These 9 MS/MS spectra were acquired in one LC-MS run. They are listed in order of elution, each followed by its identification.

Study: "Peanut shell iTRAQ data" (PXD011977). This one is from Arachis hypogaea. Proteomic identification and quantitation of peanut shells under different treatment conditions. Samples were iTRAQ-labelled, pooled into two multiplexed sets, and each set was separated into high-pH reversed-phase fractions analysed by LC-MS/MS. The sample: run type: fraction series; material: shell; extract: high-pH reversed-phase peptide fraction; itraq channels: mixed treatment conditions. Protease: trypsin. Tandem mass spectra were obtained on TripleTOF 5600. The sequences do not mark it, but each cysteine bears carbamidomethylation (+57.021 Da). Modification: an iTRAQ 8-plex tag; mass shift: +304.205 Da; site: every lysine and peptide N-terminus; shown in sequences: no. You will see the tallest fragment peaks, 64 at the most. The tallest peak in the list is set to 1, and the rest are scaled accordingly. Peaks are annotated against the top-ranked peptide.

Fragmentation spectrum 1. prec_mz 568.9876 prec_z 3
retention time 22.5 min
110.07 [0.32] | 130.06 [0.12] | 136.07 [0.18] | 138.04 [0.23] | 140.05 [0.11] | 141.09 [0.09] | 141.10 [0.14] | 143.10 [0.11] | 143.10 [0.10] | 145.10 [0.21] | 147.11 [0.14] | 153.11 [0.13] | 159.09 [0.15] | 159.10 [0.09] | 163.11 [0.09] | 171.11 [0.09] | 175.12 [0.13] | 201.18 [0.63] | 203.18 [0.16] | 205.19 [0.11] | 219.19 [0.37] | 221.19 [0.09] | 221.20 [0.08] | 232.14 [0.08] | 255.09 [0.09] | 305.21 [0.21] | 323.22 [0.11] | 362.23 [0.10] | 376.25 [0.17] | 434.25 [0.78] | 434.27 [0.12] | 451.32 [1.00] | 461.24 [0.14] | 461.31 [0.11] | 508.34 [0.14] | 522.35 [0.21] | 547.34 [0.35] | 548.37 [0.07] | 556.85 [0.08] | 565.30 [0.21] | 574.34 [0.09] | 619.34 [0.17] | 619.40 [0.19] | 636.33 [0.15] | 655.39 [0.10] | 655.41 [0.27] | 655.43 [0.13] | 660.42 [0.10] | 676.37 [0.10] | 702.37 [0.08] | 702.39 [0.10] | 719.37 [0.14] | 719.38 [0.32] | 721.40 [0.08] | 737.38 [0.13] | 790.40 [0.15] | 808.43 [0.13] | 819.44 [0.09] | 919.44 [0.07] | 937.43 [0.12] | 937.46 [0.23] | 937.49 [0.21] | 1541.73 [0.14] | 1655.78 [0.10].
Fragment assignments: {"451.32": "y1+", "655.41": "y3+", "434.25": "b1+", "565.30": "b2+", "636.33": "b3+", "737.38": "b4+", "808.43": "b5+", "937.46": "b6+", "719.37": "b4-H2O+", "790.40": "b5-H2O+", "919.44": "b6-H2O+", "305.21": "intact tag"}
Peptide call: EMATAELGFK (98%)
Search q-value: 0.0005

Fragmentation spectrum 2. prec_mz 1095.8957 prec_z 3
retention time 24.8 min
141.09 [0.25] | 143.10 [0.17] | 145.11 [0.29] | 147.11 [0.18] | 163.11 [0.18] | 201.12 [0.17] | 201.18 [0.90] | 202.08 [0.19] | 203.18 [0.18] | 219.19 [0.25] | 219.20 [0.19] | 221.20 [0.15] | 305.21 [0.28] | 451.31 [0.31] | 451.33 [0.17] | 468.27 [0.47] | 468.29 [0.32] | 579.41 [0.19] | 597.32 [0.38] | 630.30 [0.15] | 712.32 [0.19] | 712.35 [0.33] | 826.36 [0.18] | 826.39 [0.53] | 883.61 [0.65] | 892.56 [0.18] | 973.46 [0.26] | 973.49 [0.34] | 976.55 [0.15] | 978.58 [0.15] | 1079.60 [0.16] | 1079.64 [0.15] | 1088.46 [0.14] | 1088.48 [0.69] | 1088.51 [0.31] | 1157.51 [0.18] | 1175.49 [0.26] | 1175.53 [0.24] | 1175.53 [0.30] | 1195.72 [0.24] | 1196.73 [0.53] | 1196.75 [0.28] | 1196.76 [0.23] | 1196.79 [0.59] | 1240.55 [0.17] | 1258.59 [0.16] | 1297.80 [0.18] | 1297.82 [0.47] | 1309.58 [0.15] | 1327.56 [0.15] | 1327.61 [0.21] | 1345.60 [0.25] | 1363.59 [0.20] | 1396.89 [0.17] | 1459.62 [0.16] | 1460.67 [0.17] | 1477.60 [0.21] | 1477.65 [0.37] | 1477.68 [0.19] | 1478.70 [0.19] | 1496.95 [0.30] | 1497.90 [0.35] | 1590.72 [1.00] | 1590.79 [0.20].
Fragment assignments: {"451.31": "y1+", "883.61": "y2+", "1196.75": "y5+", "1297.80": "y6+", "1497.90": "y8+", "468.27": "b1+", "597.32": "b2+", "712.35": "b3+", "826.39": "b4+", "973.46": "b5+", "1088.48": "b6+", "1175.53": "b7+", "1363.59": "b9+", "1477.65": "b10+", "1590.72": "b11+", "1157.51": "b7-H2O+", "1345.60": "b9-H2O+", "1459.62": "b10-H2O+", "305.21": "intact tag"}
Peptide call: YEDNFDSTSNLVVTVTPTDKK (99%)
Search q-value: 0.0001

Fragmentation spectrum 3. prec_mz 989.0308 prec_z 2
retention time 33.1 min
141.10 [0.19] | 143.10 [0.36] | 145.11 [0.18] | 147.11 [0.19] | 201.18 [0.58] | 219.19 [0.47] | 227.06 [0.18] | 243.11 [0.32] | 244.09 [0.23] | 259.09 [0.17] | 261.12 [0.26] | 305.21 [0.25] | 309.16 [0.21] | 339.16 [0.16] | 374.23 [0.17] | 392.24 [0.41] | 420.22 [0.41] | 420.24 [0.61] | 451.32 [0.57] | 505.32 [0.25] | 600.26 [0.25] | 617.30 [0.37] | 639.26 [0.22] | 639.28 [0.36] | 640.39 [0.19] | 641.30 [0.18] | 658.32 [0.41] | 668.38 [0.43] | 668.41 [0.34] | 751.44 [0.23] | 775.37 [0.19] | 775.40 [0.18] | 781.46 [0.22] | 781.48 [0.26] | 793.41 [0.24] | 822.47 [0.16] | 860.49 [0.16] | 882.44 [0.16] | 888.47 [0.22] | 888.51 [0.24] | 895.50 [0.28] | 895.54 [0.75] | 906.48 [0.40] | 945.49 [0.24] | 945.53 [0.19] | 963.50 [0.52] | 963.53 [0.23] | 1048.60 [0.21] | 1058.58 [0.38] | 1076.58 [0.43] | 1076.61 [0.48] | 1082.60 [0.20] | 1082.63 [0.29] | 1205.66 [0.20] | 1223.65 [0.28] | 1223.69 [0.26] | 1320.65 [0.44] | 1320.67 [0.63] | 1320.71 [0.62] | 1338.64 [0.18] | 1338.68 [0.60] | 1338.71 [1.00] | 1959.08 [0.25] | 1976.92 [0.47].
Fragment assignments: {"451.32": "y1+", "751.44": "y3+", "822.47": "y4+", "1082.60": "y6+", "392.24": "b1+", "781.48": "b4+", "895.54": "b5+", "640.39": "a3+"}
Peptide call: SLYLNPYAWNK (90%)
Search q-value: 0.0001

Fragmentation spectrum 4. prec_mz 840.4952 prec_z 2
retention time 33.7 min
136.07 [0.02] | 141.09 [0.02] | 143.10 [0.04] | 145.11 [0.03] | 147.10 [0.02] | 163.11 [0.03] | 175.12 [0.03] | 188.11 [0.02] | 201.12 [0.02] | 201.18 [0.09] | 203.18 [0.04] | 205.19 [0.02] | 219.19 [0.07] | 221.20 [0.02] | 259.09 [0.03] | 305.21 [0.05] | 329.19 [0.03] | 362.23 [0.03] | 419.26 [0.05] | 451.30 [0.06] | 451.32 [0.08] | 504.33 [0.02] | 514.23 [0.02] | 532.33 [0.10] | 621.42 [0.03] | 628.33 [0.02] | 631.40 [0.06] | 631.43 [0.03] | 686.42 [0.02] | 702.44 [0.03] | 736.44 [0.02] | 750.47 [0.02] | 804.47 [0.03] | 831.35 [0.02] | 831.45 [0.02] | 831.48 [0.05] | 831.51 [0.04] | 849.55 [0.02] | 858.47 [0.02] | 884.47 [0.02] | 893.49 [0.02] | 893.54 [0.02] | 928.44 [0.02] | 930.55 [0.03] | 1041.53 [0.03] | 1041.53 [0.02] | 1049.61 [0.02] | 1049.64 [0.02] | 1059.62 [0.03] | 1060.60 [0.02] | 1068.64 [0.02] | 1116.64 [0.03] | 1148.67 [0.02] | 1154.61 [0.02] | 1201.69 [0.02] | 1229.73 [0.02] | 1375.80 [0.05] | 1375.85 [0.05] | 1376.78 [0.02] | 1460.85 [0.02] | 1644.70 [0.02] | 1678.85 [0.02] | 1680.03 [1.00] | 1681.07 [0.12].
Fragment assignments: {"451.32": "y1+", "621.42": "y3+", "750.47": "y4+", "1049.61": "y7+", "1148.67": "y8+", "362.23": "b1+", "419.26": "b2+", "532.33": "b3+", "631.40": "b4+", "702.44": "b5+", "831.48": "b6+", "930.55": "b7+", "1116.64": "b9+", "831.51": "precursor-H2O++"}
Peptide call: GGLVAEVEGLK (99%)
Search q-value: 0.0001

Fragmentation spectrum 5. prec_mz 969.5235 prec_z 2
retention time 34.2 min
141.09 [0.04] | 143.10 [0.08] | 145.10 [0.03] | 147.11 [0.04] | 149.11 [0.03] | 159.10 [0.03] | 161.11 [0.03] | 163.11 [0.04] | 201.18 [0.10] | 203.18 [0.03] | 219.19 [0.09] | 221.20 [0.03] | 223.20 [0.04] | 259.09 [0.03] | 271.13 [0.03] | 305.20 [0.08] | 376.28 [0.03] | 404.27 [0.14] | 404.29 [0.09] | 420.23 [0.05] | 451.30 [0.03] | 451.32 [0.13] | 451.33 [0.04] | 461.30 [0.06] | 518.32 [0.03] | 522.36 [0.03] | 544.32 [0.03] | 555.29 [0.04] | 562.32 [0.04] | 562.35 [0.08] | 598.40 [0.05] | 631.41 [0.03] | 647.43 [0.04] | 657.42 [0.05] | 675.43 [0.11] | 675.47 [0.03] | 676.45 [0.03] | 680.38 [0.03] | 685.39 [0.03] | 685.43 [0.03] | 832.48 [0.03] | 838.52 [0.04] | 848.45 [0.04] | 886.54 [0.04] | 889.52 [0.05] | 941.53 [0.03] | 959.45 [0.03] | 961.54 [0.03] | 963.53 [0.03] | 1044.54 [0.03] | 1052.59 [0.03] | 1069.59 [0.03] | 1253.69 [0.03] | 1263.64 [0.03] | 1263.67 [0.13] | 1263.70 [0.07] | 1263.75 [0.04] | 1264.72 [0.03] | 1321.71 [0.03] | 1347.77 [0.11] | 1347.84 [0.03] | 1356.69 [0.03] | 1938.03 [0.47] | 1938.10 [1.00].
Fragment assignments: {"451.32": "y1+", "598.40": "y2+", "685.43": "y3+", "832.48": "y4+", "889.52": "y5+", "1052.59": "y6+", "1263.67": "y8+", "404.27": "b1+", "461.30": "b2+", "562.35": "b3+", "675.43": "b4+", "886.54": "b6+", "1253.69": "b9+", "680.38": "y9-NH3++", "657.42": "b4-H2O+", "376.28": "a1+", "1938.10": "precursor+"}
Peptide call: VGTLPNYGFSFK (99%)
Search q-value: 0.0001

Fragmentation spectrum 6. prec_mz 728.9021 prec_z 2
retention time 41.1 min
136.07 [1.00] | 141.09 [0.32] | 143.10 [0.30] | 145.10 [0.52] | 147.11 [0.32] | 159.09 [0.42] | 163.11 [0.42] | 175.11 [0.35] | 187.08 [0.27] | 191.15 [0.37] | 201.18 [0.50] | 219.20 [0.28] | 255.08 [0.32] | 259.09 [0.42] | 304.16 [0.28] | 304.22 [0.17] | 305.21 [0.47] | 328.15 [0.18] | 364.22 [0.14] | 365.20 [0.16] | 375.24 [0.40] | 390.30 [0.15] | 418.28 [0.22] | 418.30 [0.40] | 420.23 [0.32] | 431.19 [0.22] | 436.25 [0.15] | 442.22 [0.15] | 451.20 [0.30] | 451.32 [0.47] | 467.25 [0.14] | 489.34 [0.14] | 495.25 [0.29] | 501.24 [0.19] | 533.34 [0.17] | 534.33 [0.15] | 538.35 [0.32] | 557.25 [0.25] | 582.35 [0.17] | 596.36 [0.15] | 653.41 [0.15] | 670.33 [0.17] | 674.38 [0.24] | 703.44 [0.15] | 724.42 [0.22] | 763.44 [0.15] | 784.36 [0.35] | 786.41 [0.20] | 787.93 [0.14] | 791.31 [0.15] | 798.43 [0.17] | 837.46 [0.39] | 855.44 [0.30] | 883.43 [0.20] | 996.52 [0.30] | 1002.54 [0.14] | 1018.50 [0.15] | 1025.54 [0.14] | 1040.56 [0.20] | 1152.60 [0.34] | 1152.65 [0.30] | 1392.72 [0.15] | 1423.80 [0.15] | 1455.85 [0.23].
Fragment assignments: {"375.24": "y3+", "674.38": "y6+", "837.46": "y7+", "418.30": "b1+", "489.34": "b2+", "390.30": "a1+", "136.07": "Imm-Y"}
Peptide call: IAMYAIDSLR (98%)
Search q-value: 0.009

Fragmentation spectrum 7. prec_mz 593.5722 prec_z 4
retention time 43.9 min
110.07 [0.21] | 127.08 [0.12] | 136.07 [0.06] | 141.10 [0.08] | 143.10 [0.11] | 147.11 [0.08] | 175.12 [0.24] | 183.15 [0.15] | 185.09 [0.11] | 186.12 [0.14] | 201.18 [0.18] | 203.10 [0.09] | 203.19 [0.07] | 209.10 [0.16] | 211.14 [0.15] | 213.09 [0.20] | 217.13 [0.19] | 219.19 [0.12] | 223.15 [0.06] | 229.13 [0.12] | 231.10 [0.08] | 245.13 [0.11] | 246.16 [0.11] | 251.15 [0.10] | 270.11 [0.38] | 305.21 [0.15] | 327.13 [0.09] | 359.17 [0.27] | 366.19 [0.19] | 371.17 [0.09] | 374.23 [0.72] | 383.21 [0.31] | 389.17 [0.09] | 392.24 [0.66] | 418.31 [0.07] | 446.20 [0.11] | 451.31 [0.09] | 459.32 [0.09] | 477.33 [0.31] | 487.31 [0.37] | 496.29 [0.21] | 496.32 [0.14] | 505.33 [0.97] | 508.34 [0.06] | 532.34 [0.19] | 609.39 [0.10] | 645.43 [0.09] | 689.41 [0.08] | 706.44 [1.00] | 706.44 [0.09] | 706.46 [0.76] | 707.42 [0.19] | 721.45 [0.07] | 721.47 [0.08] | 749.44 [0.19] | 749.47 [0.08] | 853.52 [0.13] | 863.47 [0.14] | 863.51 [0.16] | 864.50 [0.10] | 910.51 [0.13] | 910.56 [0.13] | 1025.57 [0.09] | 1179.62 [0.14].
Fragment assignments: {"175.12": "y1+", "246.16": "y2+", "383.21": "y3+", "496.29": "y4+", "609.39": "y5+", "706.44": "y6+", "910.51": "y8+", "1025.57": "y9+", "1179.62": "y11+", "392.24": "b1+", "505.33": "b2+", "749.44": "b4+", "229.13": "y2-NH3+", "366.19": "y3-NH3+", "689.41": "y6-NH3+", "487.31": "b2-H2O+", "477.33": "a2+", "721.45": "a4+", "183.15": "internal LP-CO", "185.09": "internal PD-CO", "203.10": "internal TE-CO", "209.10": "internal HA", "211.14": "internal LP", "213.09": "internal PD", "217.13": "internal PF-CO", "223.15": "internal IH-CO", "231.10": "internal TE", "245.13": "internal PF", "251.15": "internal IH", "270.11": "internal GPD", "359.17": "internal PFN", "110.07": "Imm-H", "305.21": "intact tag"}
Peptide call: SLPFNVTEGPDGFPLIHAR (99%)
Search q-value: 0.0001

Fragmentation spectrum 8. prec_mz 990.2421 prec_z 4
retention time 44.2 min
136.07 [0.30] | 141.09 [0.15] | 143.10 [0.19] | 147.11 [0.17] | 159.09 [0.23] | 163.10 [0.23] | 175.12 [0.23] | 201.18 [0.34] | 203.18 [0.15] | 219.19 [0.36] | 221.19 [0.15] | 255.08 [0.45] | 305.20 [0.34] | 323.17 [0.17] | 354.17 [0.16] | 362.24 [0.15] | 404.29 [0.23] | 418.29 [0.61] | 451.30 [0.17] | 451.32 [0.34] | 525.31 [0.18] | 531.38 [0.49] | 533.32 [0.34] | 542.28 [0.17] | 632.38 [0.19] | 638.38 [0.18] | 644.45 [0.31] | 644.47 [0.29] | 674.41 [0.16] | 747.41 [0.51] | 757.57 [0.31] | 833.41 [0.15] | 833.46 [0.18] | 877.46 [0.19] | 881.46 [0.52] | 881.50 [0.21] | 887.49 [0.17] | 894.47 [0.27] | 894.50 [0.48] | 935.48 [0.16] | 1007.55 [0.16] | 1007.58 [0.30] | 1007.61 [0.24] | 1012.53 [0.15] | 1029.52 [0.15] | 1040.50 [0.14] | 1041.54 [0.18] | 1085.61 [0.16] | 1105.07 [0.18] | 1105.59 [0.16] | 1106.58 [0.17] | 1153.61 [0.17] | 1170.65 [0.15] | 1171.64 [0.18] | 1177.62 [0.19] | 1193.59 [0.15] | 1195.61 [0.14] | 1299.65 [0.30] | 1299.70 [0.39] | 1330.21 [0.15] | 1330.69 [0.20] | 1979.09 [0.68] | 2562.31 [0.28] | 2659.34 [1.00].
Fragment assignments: {"451.32": "y1+", "1105.07": "y16++", "2562.31": "y19+", "2659.34": "y20+", "404.29": "b1+", "533.32": "b2+", "632.38": "b3+", "747.41": "b4+", "894.50": "b5+", "1007.58": "b6+", "1170.65": "b7+", "1299.70": "b8+", "323.17": "internal PPQ"}
Peptide call: VEVDFIYEPPQQGTEENLVIFRDPEEEK (90%)
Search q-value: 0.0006

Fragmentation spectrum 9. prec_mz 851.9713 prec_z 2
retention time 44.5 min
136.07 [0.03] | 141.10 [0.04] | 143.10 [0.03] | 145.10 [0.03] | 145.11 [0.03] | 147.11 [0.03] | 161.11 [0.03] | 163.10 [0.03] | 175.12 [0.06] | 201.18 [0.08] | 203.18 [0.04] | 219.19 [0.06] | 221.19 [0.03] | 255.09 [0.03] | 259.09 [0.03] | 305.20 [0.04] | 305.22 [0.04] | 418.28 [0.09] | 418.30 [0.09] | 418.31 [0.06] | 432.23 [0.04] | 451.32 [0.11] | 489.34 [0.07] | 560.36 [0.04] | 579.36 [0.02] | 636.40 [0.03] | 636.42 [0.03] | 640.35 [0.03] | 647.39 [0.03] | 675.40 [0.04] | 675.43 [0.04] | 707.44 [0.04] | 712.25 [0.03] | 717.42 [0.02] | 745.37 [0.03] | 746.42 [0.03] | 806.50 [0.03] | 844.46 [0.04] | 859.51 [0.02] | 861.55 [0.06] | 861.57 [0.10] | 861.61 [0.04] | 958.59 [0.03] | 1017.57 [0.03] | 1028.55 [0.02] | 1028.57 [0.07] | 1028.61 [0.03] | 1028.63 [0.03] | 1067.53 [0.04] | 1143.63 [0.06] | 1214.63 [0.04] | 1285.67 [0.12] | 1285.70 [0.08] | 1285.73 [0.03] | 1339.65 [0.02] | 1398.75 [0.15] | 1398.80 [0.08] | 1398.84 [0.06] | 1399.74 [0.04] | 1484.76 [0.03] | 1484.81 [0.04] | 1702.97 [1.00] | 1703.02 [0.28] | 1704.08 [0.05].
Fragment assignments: {"175.12": "y1+", "844.46": "y8+", "1028.57": "y10+", "1214.63": "y12+", "1285.67": "y13+", "418.30": "b1+", "489.34": "b2+", "560.36": "b3+", "675.40": "b4+", "746.42": "b5+", "859.51": "b6+", "958.59": "b7+", "1702.97": "precursor+"}
Peptide call: LAADAIVLAEGAER (99%)
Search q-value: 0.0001